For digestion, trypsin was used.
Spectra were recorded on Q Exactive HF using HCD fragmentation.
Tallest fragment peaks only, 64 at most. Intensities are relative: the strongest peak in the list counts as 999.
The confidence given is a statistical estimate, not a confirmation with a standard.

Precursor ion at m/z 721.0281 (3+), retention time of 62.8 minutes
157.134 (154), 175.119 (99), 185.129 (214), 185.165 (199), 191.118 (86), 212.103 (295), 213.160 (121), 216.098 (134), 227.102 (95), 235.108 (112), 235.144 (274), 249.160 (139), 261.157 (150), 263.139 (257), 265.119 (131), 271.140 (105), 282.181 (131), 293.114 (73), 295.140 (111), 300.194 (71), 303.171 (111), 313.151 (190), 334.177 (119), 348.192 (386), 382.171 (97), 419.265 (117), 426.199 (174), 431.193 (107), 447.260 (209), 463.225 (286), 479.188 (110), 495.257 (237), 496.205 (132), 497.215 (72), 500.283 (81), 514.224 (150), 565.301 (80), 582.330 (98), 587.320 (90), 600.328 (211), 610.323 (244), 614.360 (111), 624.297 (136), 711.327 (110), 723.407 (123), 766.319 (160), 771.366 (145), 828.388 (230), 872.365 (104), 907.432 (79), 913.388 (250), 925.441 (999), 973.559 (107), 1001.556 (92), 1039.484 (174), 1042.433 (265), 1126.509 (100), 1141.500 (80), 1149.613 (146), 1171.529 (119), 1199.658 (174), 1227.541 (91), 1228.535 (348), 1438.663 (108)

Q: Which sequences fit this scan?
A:
#1 LAYVYIPNTSNPGFESFNK (high)

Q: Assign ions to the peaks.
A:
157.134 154 a2+
175.119 99 ?
185.129 214 b2+
185.165 199 ?
191.118 86 ?
212.103 295 ?
213.160 121 ?
216.098 134 ?
227.102 95 ?
235.108 112 ?
235.144 274 ?
249.160 139 ?
261.157 150 y2+
263.139 257 ?
265.119 131 ?
271.140 105 ?
282.181 131 ?
293.114 73 ?
295.140 111 PNT-H2O internal
300.194 71 ?
303.171 111 ?
313.151 190 PNT internal
334.177 119 AYV internal
348.192 386 b3+
382.171 97 ?
419.265 117 a4+
426.199 174 YVY internal
431.193 107 PGFE internal
447.260 209 b4+
463.225 286 y8++
479.188 110 ?
495.257 237 y4+
496.205 132 ?
497.215 72 ?
500.283 81 ?
514.224 150 PNTSN internal
565.301 80 ?
582.330 98 a5+
587.320 90 ?
600.328 211 ?
610.323 244 b5+
614.360 111 ?
624.297 136 y5+
711.327 110 ?
723.407 123 b6+
766.319 160 ?
771.366 145 y6+
828.388 230 y7+
872.365 104 ?
907.432 79 y16++
913.388 250 ?
925.441 999 y8+
973.559 107 ?
1001.556 92 ?
1039.484 174 y9+
1042.433 265 ?
1126.509 100 y10+
1141.500 80 ?
1149.613 146 ?
1171.529 119 ?
1199.658 174 ?
1227.541 91 ?
1228.535 348 ?
1438.663 108 y13+

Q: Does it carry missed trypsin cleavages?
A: Zero.